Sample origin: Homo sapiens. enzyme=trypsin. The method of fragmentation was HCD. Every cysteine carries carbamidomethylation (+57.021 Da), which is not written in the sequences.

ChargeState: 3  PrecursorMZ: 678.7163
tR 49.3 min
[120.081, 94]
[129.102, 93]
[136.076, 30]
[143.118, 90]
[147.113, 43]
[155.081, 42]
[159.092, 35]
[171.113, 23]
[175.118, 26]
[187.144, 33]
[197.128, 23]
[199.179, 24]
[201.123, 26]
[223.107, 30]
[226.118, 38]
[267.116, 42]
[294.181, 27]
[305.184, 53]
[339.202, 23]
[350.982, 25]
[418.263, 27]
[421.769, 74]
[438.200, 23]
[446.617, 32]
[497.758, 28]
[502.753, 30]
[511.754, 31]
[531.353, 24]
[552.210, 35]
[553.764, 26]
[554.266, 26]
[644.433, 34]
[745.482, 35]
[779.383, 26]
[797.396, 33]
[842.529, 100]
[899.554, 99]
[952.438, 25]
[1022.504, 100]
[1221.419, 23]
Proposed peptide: PLQHFSSPGALGPTLLLTGK 99%
Modified residues: none
Chemical formula: C94H152N24O26
Protein match: Histone-lysine N-methyltransferase 2D (KMT2D, O14686)
Position in protein: 4005-4024
Taxon: Homo sapiens
Observed mass: 2033.127 Da
Order taken from the database: P1-Q3, H4-S7, P8-A10, T18-G19
Interpreted peaks: 120.081 [immonium F] | 129.102 [y1-H2O] | 143.118 [int LG-CO] | 147.113 [y1] | 155.081 [int PG] | 171.113 [int LG] | 201.123 [y4-NH3++] | 226.118 [int PGA] | 305.184 [y3] | 339.202 [b3] | 418.263 [y4] | 421.769 [y8++] | 502.753 [b10-H2O++] | 511.754 [b10++] | 531.353 [y5] | 644.433 [y6] | 745.482 [y7] | 779.383 [b7-H2O] | 797.396 [b7] | 842.529 [y8] | 899.554 [y9] | 1022.504 [b10]